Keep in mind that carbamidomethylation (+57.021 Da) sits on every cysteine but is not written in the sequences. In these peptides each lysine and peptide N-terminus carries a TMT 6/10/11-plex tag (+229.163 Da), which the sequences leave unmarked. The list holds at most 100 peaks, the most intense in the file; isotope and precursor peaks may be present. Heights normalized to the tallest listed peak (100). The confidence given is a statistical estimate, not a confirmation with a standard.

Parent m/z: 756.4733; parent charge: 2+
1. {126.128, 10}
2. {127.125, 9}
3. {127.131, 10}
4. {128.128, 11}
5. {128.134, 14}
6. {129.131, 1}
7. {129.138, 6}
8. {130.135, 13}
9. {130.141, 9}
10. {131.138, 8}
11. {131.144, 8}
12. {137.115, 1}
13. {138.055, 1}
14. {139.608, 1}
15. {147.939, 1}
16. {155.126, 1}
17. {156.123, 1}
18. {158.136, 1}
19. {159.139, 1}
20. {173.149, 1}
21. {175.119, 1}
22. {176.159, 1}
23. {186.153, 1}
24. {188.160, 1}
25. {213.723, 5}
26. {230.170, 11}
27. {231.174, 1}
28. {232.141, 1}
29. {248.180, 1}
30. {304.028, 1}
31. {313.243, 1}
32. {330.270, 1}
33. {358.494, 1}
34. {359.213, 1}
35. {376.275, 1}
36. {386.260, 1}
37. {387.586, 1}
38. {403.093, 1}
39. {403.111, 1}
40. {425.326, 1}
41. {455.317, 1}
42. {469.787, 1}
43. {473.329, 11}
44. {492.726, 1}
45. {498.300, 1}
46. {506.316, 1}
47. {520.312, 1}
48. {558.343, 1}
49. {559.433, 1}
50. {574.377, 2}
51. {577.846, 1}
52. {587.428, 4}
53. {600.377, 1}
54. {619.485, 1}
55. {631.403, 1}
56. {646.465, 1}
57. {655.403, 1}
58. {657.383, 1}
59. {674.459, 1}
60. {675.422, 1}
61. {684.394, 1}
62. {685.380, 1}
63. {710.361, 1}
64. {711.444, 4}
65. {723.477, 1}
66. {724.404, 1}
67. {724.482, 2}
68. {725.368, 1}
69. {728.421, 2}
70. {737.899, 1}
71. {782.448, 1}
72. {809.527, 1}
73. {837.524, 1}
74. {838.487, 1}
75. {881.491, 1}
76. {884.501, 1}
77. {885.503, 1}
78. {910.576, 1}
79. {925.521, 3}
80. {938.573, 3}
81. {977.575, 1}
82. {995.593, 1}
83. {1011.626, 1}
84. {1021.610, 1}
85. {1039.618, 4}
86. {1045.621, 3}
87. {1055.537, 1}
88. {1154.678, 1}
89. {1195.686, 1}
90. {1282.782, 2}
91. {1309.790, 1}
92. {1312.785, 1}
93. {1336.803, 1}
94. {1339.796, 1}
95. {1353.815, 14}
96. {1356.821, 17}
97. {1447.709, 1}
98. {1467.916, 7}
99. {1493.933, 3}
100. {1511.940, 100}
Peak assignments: reporter = 126.128, reporter = 127.125, reporter = 127.131, reporter = 128.128, reporter = 128.134, reporter = 129.131, reporter = 129.138, reporter = 130.135, reporter = 130.141, reporter = 131.138, reporter = 131.144, intact tag = 230.170, intact tag M+1 = 231.174, y1 = 376.275, y2-H2O = 455.317, b4++ = 469.787, y2 = 473.329, b5++ = 520.312, a1 = 559.433, y3 = 574.377, b1 = 587.428, a2 = 646.465, b2 = 674.459, y4 = 675.422, a3 = 809.527, b3 = 837.524, y5 = 838.487, a4 = 910.576, y6 = 925.521, b4 = 938.573, a5 = 1011.626, b5-H2O = 1021.610, b5 = 1039.618, precursor = 1511.940
Putative peptide: KSYTTPK, secure, 99%
Theoretical neutral mass: 1510.9328 Da | Share of listed intensity explained: 74% | Backbone bonds with an ion: 6 of 6 | Protein: Ubiquitin-ribosomal protein eS31 fusion protein (RPS27A, P62979) | Residues: 83-89 | Taxon: Homo sapiens | Neutral mass: 1510.932 Da | Order taken from the database: none

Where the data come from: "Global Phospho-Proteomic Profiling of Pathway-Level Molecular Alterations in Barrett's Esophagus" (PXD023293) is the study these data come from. In terms of species, the sample is from Homo sapiens. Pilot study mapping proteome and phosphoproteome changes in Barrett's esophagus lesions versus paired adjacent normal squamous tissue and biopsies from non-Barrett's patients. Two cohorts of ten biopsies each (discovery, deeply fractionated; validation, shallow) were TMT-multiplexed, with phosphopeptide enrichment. Proteins were proteolysed with trypsin. The peptides were measured on Q Exactive HF-X. Processing: isotope clusters collapsed and converted to charge 1; other peaks left as measured.